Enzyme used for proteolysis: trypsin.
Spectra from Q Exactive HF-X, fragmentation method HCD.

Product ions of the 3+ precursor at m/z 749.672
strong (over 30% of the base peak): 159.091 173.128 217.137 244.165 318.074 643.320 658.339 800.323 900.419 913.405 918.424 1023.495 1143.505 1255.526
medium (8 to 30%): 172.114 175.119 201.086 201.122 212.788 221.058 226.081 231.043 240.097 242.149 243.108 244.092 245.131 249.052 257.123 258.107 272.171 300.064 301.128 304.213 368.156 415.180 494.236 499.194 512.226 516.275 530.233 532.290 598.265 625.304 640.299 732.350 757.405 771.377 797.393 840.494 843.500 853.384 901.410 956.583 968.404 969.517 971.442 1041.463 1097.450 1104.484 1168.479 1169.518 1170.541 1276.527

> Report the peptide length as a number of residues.
Residue count: 19.

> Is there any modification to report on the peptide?
Yes, this peptide has carboxymethylation on C12.

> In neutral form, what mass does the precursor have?
2245.994 Da, from (m/z − 1.00728) × 3.

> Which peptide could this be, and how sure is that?
* HYQTIQEAGDWC(+58.01)VPSTEPK | 0.99

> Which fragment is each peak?
* 159.09 = imm. W
* 240.10 = internal EAG-H2O
* 244.09 = internal AGD
* 244.17 = y2
* 258.11 = internal EAG
* 301.13 = b2
* 415.18 = internal PSTE
* 512.23 = b4-H2O
* 530.23 = b4
* 625.30 = b5-H2O
* 643.32 = b5
* 658.34 = y6
* 757.41 = y7
* 771.38 = b6
* 900.42 = b7
* 918.42 = y8
* 971.44 = b8
* 1104.48 = y9
* 1143.51 = b10

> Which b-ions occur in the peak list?
b2, b4, b5, b6, b7, b8 and b10.

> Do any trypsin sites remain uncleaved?
None.